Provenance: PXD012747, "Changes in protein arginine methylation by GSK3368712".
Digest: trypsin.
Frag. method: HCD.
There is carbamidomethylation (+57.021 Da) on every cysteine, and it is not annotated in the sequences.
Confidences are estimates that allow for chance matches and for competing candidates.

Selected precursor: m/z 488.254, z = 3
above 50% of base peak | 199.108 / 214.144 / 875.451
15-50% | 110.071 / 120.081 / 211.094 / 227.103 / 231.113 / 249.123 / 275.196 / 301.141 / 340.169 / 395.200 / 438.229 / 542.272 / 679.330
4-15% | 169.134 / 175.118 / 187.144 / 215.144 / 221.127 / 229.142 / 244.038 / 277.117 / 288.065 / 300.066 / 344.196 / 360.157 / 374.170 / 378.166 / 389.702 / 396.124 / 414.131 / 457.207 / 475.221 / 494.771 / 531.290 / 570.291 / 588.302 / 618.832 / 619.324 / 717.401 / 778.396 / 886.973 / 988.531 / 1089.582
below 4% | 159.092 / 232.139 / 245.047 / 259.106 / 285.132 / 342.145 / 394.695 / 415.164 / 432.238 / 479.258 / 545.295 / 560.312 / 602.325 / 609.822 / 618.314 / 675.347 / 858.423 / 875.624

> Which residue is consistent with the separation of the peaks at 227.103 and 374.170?
A difference of 147.067 is observed; it matches phenylalanine (F), residue mass 147.068.

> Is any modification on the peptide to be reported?
Negative.

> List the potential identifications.
PEFTLPVHFYGR
ID confidence: confident

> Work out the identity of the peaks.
{"110.071": "H immonium", "120.081": "F immonium", "175.118": "y1", "199.108": "a2", "221.127": "int FT-CO", "227.103": "b2", "231.113": "int FT-H2O", "232.139": "y2", "249.123": "int FT", "259.106": "int EF-H2O", "277.117": "int EF", "285.132": "int HF", "340.169": "y5++", "360.157": "int EFT-H2O", "374.170": "b3", "378.166": "int EFT", "389.702": "y6++", "395.200": "y3", "438.229": "y7++", "457.207": "b4-H2O", "475.221": "b4", "494.771": "y8++", "542.272": "y4", "545.295": "y9++", "570.291": "b5-H2O", "588.302": "b5", "609.822": "y10-H2O++", "618.832": "y10++", "679.330": "y5", "778.396": "y6", "858.423": "y7-NH3", "875.451": "y7", "988.531": "y8", "1089.582": "y9"}

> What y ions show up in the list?
y1, y2, y3, y4, y5, y6, y7, y8, y9 and y10.